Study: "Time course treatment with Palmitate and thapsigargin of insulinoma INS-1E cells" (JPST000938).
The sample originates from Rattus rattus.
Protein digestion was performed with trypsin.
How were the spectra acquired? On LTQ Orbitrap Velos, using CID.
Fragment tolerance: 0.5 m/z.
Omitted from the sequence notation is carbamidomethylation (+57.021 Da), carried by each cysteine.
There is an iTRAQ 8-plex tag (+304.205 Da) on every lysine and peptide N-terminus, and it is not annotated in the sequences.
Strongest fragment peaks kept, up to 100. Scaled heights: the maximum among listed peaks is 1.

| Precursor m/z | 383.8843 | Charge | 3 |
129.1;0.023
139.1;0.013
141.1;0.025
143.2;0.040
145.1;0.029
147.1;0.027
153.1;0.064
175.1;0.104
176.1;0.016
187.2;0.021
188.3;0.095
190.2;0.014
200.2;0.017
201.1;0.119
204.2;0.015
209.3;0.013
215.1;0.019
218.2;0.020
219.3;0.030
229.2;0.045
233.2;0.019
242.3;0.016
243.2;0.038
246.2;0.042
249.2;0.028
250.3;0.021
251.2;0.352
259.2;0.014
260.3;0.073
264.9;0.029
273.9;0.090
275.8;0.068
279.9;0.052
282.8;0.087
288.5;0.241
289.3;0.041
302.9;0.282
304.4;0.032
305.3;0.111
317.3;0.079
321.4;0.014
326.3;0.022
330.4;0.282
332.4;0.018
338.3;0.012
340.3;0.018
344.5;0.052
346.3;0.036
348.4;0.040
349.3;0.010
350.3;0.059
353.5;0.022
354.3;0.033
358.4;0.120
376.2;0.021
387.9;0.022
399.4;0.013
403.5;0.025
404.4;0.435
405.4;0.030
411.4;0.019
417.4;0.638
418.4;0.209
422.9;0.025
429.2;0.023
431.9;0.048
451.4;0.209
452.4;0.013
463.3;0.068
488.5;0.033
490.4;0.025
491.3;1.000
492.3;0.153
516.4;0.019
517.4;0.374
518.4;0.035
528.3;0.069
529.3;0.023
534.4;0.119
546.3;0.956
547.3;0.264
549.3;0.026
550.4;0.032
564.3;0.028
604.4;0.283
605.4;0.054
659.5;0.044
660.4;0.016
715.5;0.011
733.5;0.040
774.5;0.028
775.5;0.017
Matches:
* ADIEEIR [85%]
* ADLEEIR [10%]
Leucine and isoleucine cannot be told apart here.
Mods: only the fixed ones
Formula: C42[13C]7H84N13[15N]O17
Share of listed intensity explained: 54%
Bond coverage: 5 of 6
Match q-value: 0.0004
Observed mass: 1148.631 Da
Residues the ladder does not order: E5-I6
Interpreted peaks, assuming the first:
175.1 y1
273.9 y4++
302.9 b3++
330.4 y5++
358.4 b4-H2O++
376.2 b1
417.4 y3
418.4 y3 isotope
463.3 a2
491.3 b2
492.3 b2 isotope
546.3 y4
547.3 y4 isotope
604.4 b3
605.4 b3 isotope
659.5 y5
660.4 y5 isotope
733.5 b4
774.5 y6
775.5 y6 isotope